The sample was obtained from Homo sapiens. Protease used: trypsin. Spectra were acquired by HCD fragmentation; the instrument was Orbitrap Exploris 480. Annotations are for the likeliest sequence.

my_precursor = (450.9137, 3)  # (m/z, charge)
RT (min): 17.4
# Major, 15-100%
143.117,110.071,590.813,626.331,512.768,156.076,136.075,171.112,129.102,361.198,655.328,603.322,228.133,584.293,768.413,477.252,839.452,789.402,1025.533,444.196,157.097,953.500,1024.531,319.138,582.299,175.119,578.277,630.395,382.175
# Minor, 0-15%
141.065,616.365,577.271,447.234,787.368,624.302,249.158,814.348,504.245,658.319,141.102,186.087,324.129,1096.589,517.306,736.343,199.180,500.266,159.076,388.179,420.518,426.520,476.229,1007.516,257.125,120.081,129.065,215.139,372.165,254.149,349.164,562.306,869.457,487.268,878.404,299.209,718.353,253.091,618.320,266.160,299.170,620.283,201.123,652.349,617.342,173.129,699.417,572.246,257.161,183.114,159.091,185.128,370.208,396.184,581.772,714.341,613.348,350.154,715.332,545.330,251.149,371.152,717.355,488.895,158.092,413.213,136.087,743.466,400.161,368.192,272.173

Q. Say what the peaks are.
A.
156.076: y1
319.138: y2
447.234: y3
584.293: y4
655.328: y5
768.413: y6
839.452: y7
953.500: y8
477.252: y8^2+
1024.531: y9
512.768: y9^2+
562.306: y10^2+
590.813: y11^2+
626.331: y12^2+
171.112: b2
228.133: b3
582.299: y11-NH3^2+
143.117: a2
129.065: AG internal
129.102: GV-CO internal
157.097: GV internal
158.092: AN-CO internal
185.128: AL internal
186.087: AN internal
257.125: ANA internal
266.160: HK internal
299.170: NAL internal
370.208: ANAL internal
110.071: immonium H
136.075: immonium Y
1025.533: y9 iso1

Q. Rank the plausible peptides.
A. VAGVANALAHKYH - near certain

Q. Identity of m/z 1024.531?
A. At m/z 1024.531 the ion is y9, which denotes the last 9 residues (ANALAHKYH), charge 1+.